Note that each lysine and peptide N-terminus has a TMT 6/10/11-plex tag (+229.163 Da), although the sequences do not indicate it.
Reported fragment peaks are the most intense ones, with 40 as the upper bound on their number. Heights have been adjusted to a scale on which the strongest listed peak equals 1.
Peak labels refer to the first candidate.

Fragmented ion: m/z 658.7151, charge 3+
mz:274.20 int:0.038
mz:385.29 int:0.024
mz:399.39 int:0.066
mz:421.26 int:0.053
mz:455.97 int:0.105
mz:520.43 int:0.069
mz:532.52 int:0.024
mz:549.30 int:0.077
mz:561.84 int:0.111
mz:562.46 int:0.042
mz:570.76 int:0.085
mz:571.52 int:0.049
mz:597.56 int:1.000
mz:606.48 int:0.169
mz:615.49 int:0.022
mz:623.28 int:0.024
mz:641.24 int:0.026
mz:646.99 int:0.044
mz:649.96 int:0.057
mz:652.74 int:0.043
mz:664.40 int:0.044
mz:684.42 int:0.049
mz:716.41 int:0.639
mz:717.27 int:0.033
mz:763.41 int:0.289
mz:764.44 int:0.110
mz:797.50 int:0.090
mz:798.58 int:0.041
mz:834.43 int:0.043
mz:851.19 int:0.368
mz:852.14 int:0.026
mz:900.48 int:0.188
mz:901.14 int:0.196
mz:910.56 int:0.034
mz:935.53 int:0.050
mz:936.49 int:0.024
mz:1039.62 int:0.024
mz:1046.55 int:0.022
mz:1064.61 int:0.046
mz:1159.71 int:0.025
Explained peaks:
m/z 274.20: y2+ +VR
m/z 421.26: y3+ +F
m/z 549.30: y4+ +Q
m/z 664.40: y5+ +D
m/z 763.41: y6+ +V
m/z 834.43: y7+ +A
m/z 935.53: y8+ +T
m/z 1064.61: y9+ +Q(+0.98)
m/z 684.42: b4+
m/z 797.50: b5+ +I
m/z 910.56: b6+ +I
m/z 455.97: b6++
m/z 1039.62: b7+ +Q(+0.98)
m/z 520.43: b7++
m/z 570.76: b8++ +T
m/z 606.48: b9++ +A
m/z 851.19: b13++
m/z 900.48: b14++ +V
m/z 1046.55: y9-H2O+
m/z 561.84: b8-H2O++
m/z 597.56: b9-H2O++
m/z 646.99: b10-H2O++
m/z 652.74: prec-H2O+++
m/z 764.44: y6+ iso1
m/z 798.58: b5+ iso1
m/z 936.49: y8+ iso1
First choice: LVQNIIQ(+0.98)TAVDQFVR (confidence 98%)
Mods: deamidation on Q7; Elemental formula: C86[13C]4H149N22[15N]O26; Calculated mass: 1973.1149 Da; Matched intensity: 72%; Backbone bonds with an ion: 11 of 14; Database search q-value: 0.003; Source protein: A-kinase anchor protein 12 (AKAP12, Q02952); Organism: Homo sapiens; Residues whose order the peaks leave open: L1-N4

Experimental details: The sample is from Homo sapiens. Proteolysis: trypsin. How were the spectra acquired? On Orbitrap Fusion Lumos, using CID. Fragments were measured at unit resolution, so match them within 0.5 m/z.